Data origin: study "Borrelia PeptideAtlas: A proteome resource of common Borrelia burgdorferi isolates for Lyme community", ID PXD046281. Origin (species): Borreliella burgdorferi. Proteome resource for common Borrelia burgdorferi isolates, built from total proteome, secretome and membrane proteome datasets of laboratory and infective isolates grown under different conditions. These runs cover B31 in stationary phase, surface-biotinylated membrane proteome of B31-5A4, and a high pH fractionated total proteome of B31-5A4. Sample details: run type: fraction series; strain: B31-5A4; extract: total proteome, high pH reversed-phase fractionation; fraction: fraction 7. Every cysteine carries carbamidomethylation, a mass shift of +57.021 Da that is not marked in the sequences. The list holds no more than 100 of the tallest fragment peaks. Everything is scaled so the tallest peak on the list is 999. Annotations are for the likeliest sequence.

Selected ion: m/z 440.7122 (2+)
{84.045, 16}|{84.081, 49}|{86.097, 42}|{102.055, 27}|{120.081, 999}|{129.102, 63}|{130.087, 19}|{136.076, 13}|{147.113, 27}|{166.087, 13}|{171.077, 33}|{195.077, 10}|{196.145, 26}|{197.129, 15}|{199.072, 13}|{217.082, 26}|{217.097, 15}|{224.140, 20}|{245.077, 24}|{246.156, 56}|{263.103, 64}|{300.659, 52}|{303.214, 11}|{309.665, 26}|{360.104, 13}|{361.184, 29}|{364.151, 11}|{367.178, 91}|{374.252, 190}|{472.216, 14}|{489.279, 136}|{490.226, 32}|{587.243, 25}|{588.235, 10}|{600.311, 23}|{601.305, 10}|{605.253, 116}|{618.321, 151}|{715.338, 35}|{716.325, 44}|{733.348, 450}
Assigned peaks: 147.113 y1 +K, 303.214 y2 +R, 374.252 y3 +A, 489.279 y4 +D, 618.321 y5 +E, 309.665 y5 2+, 733.348 y6 +N[+0.9840], 367.178 y6 2+, 263.103 b2 +FN[+0.9840], 129.102 y1-H2O, 130.087 y1-NH3, 600.311 y5-H2O, 300.659 y5-H2O 2+, 715.338 y6-H2O, 364.151 a3, 217.082 int(N[+0.9840]E-CO), 245.077 int(N[+0.9840]E), 360.104 int(N[+0.9840]ED), 472.216 int(EDAR), 84.045 immonium E-H2O, 84.081 immonium K-NH3, 102.055 immonium E, 120.081 immonium F, 601.305 y5-H2O isotope
Suggested sequence: FN[+0.9840]EDARK
Assignment confidence: very high, 99%
Also possible: none found
Formula: C37H57N11O14; Monoisotopic mass: 879.4086 Da; Precursor mass error: +1.4 ppm